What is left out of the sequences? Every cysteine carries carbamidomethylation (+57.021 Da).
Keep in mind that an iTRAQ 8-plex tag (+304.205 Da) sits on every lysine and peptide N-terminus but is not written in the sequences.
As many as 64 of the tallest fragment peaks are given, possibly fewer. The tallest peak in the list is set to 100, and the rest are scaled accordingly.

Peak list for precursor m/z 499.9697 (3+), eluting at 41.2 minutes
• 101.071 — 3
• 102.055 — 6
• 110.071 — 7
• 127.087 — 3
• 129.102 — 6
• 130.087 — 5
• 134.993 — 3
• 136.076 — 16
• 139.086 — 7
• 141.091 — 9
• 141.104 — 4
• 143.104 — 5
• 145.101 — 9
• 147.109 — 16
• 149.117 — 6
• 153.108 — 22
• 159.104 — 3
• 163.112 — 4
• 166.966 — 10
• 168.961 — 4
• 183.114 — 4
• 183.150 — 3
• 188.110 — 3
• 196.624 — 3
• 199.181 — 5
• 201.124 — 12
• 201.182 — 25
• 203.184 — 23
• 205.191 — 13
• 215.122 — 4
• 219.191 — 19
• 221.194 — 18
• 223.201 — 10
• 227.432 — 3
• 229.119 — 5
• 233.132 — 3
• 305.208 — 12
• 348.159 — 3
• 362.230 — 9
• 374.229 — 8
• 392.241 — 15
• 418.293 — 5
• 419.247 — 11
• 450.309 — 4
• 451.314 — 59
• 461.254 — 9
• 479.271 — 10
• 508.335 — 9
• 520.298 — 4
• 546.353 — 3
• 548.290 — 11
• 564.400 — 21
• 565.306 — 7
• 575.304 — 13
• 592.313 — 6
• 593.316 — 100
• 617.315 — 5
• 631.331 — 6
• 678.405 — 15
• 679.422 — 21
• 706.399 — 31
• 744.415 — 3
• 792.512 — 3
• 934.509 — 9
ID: SSNLLDLK, probability 0.99
Chemical formula: C52[13C]14H116N16[15N]2O20 | Calculated mass: 1496.9024 Da | Mass error: -10.1 ppm | Bond coverage: 7 of 7 | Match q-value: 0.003 | Taxon: Capra hircus | Observed mass: 1496.887 Da
What each peak is:
593.316  b3
451.314  y1
706.399  b4
679.422  y3
564.400  y2
678.405  a4
392.241  b1
575.304  b3-H2O
305.208  whole tag
479.271  b2
934.509  b6
792.512  y4

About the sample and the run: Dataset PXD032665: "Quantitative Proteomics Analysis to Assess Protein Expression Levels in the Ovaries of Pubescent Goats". Sample from Capra hircus. Experimental condition: strain: Anhui white goat; material: ovary; itraq mix: prepubertal and pubertal ovaries. Protein digestion was performed with trypsin. The instrument was Q Exactive HF.